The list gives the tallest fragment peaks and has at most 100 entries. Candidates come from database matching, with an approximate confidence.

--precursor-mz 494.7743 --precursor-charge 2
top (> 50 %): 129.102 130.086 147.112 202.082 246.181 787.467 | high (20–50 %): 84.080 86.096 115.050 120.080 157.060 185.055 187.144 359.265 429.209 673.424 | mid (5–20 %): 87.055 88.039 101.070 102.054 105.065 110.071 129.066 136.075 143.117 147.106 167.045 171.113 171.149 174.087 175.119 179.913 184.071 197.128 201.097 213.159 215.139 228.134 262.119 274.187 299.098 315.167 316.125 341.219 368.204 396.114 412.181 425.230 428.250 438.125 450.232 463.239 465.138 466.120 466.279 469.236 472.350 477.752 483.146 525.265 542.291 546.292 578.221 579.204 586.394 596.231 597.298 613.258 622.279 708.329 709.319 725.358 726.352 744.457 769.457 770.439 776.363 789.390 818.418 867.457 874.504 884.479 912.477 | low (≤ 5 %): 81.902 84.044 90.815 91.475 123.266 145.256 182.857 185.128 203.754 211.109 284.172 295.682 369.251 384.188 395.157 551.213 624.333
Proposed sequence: SNNSNILVK
Probability correct: 70%
Other possibilities: SNNSNIIVK (confidence 30%)
Observed mass: 987.534 Da
Labelled peaks (first sequence):
147.112 → y_1
246.181 → y_2
359.265 → y_3
472.350 → y_4
586.394 → y_5
673.424 → y_6
787.467 → y_7
202.082 → b_2
316.125 → b_3
129.102 → y_1-H2O
130.086 → y_1-NH3
769.457 → y_7-H2O
770.439 → y_7-NH3
884.479 → y_8-NH3
184.071 → b_2-H2O
185.055 → b_2-NH3
299.098 → b_3-NH3
613.258 → b_6-NH3
725.358 → b_7-H2O
174.087 → a_2
213.159 → int LV
228.134 → int NI
315.167 → int SNI
341.219 → int NIL
428.250 → int SNIL
429.209 → int NSNI
84.080 → immonium K-NH3
86.096 → immonium L/I
87.055 → immonium N

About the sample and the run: Sample from Prevotella intermedia ATCC 25611 = DSM 20706. Conditions of this sample: strain: ATCC 25611; medium: brain-heart infusion and tryptic soy broth with hemin, vitamin K and cysteine; time: 24 h growth. Digestion protease: trypsin. Mass spectrometer used: Orbitrap Fusion Lumos.